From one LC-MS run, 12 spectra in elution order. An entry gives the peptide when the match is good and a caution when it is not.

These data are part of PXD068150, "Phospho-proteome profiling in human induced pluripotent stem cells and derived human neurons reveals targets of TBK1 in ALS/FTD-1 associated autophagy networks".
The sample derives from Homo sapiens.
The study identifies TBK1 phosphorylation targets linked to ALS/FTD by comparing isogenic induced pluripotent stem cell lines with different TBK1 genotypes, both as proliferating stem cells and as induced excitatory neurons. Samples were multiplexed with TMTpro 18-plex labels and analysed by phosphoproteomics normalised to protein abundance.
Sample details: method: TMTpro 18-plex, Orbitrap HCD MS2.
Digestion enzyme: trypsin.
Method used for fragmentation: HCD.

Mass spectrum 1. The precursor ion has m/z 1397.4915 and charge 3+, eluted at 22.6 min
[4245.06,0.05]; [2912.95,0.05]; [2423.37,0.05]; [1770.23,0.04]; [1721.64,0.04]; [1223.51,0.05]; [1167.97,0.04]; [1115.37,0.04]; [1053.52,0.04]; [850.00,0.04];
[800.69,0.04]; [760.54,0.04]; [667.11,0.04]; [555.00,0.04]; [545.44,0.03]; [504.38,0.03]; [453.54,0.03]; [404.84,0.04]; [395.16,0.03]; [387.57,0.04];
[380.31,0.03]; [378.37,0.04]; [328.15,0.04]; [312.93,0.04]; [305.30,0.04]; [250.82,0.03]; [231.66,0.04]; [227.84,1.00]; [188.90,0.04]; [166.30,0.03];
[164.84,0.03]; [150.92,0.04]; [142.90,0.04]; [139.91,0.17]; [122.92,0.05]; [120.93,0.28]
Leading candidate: not identified

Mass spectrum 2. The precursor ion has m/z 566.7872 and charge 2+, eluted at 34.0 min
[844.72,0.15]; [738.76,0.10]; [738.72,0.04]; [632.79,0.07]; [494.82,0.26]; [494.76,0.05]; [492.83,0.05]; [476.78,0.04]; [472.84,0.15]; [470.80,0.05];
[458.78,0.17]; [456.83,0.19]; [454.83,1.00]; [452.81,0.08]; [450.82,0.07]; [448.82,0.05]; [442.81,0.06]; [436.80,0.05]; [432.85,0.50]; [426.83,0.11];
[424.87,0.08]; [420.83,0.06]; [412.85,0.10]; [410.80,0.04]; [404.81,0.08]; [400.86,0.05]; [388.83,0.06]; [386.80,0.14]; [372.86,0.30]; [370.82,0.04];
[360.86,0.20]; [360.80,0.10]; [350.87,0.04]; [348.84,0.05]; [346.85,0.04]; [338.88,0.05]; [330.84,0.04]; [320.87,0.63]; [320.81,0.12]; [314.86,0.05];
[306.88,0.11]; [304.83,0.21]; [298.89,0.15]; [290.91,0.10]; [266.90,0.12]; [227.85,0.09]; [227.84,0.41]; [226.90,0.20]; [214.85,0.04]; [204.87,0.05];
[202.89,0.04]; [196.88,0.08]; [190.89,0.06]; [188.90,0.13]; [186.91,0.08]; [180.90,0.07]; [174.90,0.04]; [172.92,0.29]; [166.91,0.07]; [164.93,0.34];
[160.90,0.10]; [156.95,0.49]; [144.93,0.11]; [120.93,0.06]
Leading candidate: unassigned

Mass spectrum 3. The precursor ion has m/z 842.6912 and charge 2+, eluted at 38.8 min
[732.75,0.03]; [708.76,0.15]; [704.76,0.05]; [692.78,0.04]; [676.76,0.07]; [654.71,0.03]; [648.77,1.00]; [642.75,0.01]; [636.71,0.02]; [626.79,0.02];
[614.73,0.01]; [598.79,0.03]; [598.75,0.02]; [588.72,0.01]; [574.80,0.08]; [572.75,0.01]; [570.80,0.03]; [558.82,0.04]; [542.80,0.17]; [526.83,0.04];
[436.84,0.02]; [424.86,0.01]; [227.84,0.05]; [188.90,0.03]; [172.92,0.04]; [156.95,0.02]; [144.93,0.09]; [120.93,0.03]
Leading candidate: unknown

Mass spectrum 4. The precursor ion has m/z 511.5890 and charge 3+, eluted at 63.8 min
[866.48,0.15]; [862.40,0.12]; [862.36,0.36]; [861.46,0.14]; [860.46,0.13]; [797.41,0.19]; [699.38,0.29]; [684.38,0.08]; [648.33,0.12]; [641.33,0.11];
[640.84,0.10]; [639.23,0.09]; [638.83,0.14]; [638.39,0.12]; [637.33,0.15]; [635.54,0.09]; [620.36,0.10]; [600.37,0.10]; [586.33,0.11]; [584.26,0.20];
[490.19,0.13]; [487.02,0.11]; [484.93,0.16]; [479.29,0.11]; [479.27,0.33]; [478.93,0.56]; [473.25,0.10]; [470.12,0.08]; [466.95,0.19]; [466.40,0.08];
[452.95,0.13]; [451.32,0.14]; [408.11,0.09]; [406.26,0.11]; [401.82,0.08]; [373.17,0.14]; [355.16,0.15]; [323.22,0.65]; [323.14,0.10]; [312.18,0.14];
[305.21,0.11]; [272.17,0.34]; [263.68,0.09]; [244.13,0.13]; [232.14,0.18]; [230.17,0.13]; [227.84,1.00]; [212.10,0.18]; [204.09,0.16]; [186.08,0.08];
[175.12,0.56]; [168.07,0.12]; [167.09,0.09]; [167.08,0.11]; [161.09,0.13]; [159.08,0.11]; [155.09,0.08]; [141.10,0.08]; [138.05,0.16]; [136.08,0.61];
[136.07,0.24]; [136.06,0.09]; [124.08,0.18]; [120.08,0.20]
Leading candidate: unassigned

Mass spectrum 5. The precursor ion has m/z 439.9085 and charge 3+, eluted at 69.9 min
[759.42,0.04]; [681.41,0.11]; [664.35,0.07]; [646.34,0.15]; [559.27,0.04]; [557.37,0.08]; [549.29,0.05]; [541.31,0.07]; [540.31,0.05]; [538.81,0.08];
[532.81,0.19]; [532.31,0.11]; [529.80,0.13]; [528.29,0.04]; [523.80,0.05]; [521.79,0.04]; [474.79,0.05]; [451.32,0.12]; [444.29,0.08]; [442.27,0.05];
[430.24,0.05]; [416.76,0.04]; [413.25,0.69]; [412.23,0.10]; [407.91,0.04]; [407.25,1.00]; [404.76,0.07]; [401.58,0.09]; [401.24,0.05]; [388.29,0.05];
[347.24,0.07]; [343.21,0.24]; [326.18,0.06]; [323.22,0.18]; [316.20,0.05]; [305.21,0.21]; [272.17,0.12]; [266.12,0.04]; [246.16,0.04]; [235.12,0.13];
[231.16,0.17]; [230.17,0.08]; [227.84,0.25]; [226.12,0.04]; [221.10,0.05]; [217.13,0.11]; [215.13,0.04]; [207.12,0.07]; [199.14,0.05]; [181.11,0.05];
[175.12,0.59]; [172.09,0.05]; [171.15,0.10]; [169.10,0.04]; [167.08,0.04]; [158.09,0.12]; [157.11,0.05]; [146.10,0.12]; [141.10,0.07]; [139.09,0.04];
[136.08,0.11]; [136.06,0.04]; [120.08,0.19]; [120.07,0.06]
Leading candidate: [TMTpro]-RIPHS[Phospho]PAR
Match probability: 98%
Formula: C48[13C]7H94N17[15N]2O16P | Protein's organism: Homo sapiens | Order not shown by the fragments: I2-H4
Interpreted peaks:
175.12  y1
246.16  y2
343.21  y3
231.16  b1++
404.76  b4++
157.11  y1-H2O
158.09  y1-NH3
326.18  y3-NH3
412.23  y4-H3PO4
549.29  y5-H3PO4
646.34  y6-H3PO4
759.42  y7-H3PO4
557.37  b2-NH3
407.25  precursor-H3PO4+++
305.21  whole tag

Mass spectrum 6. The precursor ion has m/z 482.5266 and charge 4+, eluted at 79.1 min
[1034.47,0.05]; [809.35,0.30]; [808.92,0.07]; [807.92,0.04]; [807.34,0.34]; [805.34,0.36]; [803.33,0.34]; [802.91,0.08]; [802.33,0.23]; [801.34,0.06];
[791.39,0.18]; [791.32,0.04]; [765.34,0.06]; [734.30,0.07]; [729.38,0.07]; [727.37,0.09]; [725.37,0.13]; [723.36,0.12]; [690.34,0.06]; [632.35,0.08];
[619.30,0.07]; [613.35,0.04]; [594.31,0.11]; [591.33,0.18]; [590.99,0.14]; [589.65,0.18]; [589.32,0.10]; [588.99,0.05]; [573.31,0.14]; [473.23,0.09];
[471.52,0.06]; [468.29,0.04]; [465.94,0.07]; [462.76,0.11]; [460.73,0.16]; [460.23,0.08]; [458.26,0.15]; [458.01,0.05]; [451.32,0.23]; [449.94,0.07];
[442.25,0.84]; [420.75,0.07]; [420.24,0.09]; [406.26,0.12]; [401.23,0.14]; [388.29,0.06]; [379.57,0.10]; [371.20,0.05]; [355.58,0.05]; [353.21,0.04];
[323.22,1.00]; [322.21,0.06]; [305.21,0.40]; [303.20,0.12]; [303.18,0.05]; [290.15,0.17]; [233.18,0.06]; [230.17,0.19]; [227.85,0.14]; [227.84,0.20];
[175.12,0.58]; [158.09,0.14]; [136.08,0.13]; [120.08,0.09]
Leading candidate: [TMTpro]-K[TMTpro]RQDTASLEDR
Match probability: 90%
Formula: C68[13C]14H141N21[15N]4O27 | Protein's organism: Homo sapiens | Order not shown by the fragments: K1-R2, Q3-D4, L8-E9
Interpreted peaks:
175.12  y1
290.15  y2
619.30  y5
690.34  y6
791.39  y7
1034.47  y9
379.57  b4+++
465.94  b7+++
158.09  y1-NH3
305.21  whole tag

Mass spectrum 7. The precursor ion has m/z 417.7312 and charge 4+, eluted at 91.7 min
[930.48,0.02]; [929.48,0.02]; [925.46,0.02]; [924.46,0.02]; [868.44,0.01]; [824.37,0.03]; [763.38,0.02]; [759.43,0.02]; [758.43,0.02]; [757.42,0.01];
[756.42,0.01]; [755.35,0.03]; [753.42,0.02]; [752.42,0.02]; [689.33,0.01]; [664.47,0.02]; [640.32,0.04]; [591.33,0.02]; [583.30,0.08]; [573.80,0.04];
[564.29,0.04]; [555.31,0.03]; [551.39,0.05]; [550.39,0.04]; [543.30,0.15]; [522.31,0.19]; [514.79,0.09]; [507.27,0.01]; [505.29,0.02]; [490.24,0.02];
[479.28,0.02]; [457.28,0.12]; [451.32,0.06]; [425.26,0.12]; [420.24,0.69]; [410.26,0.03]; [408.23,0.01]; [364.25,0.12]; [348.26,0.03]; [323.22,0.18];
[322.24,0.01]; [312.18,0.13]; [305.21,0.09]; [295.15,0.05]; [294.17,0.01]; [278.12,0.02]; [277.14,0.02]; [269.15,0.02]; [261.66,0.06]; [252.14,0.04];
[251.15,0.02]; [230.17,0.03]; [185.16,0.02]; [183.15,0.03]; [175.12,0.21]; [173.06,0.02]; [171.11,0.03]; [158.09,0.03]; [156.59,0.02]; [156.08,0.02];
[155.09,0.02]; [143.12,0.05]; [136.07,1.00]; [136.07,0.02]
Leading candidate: unassigned

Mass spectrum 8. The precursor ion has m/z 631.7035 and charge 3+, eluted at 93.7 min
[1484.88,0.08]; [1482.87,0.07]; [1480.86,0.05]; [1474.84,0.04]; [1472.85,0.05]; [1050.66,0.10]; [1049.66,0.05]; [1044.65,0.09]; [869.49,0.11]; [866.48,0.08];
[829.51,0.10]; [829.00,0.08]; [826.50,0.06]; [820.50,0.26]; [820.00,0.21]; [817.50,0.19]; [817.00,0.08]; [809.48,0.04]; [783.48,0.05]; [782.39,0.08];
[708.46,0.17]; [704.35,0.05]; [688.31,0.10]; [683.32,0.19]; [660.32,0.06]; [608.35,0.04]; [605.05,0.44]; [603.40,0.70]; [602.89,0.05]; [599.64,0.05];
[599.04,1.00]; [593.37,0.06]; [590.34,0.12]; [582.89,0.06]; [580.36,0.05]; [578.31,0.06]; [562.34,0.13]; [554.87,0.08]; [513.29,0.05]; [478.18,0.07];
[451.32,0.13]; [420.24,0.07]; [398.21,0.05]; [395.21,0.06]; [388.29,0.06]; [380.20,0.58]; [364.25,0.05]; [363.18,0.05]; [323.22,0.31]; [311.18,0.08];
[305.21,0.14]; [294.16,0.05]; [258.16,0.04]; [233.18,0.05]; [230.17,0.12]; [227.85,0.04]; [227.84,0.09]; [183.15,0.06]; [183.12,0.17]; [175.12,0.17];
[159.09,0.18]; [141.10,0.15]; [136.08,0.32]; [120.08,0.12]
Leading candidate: [Acetyl]-M[Oxidation]ARRDPK[TMTpro]PGAK[TMTpro]
Match probability: 55%
Interpreted peaks:
451.32  y1
554.87  y5++
603.40  y6++
688.31  b5
562.34  y3-NH3
660.32  a5
305.21  whole tag

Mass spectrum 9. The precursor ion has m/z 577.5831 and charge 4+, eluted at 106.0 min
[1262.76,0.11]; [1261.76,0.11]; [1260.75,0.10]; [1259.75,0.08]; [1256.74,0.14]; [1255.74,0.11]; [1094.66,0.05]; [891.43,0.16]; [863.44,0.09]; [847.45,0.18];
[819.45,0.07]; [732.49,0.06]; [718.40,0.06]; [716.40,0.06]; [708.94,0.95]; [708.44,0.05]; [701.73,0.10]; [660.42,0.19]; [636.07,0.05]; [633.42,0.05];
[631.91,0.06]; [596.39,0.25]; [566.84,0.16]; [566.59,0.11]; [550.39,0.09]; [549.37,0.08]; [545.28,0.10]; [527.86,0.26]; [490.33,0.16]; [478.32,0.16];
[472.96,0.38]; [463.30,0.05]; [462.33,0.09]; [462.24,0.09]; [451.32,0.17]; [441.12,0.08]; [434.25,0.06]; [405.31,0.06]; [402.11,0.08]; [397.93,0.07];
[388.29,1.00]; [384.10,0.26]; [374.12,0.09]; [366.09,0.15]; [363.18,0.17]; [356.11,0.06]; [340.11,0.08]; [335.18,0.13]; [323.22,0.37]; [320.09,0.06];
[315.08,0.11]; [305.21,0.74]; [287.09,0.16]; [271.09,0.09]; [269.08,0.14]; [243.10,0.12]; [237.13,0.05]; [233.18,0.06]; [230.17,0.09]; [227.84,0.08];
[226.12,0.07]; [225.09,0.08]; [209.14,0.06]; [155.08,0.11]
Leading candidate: no reliable match

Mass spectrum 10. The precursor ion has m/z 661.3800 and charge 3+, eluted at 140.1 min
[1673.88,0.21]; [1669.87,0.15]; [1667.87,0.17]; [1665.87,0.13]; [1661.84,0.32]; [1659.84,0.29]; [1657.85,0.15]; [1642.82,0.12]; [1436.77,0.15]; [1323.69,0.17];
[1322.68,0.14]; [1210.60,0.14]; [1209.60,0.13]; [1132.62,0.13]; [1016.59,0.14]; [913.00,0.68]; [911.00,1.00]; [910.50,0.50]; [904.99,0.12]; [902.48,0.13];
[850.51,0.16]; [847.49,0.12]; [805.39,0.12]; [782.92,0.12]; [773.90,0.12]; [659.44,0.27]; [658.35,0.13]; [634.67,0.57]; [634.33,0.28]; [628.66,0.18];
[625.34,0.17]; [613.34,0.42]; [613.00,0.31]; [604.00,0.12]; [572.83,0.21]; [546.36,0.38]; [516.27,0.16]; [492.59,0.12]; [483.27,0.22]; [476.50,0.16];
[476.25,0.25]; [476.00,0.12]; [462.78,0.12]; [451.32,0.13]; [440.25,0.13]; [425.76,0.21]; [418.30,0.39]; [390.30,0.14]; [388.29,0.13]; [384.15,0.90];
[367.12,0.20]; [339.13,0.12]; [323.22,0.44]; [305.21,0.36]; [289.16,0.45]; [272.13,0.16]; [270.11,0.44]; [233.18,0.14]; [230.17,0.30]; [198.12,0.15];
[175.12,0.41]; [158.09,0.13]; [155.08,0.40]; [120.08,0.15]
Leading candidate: [TMTpro]-LQLLEDDK[TMTpro]ENR with an M+1 precursor
Match probability: 90%
Formula: C73[13C]14H147N19[15N]4O28 | Order not shown by the fragments: E5-D6, K8-E9
Interpreted peaks:
175.12  y1
289.16  y2
850.51  y4
425.76  y4++
483.27  y5++
1209.60  y7
1322.68  y8
418.30  b1
546.36  b2
659.44  b3
1016.59  b6
158.09  y1-NH3
272.13  y2-NH3
773.90  y10-NH3++
390.30  a1
305.21  whole tag
1210.60  y7 iso1
1323.69  y8 iso1

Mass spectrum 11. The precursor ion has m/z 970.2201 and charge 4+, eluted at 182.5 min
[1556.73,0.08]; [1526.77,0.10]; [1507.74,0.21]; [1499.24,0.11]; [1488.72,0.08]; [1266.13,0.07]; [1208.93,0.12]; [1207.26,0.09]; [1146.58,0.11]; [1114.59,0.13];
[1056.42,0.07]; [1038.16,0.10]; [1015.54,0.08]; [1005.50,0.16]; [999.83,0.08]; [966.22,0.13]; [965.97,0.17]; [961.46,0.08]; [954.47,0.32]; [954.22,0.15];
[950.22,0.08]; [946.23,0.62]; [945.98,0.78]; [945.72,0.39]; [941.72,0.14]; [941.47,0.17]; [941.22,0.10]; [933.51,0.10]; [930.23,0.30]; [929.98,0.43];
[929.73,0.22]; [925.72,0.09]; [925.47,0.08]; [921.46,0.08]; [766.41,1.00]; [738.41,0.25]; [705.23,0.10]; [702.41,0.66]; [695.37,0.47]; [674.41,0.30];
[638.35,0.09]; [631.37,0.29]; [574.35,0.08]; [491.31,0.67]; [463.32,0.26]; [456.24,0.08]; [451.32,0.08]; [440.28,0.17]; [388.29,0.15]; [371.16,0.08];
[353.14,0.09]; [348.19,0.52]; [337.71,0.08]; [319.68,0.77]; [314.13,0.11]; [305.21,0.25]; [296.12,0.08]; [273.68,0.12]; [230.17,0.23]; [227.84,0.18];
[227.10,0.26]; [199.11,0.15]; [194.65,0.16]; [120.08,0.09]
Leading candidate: not identified

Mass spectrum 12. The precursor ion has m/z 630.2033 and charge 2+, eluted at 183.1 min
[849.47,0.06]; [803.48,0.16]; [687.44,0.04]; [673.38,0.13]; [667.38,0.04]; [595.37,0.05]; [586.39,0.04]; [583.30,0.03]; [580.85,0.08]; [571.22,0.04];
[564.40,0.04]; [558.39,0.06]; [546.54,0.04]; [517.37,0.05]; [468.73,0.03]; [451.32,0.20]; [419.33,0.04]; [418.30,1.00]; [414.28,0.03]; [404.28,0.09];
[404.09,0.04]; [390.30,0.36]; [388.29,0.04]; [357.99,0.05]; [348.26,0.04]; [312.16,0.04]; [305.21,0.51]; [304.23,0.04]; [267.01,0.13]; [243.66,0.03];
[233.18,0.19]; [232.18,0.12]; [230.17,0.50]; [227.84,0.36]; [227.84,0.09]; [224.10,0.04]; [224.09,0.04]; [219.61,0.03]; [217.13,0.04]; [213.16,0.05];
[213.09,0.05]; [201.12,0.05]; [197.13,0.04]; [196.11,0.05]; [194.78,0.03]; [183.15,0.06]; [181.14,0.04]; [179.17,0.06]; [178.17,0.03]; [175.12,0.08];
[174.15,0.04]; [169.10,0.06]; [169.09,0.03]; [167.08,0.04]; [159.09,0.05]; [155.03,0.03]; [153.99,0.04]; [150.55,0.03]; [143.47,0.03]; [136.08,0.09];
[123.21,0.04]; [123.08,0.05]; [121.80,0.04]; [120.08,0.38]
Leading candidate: none found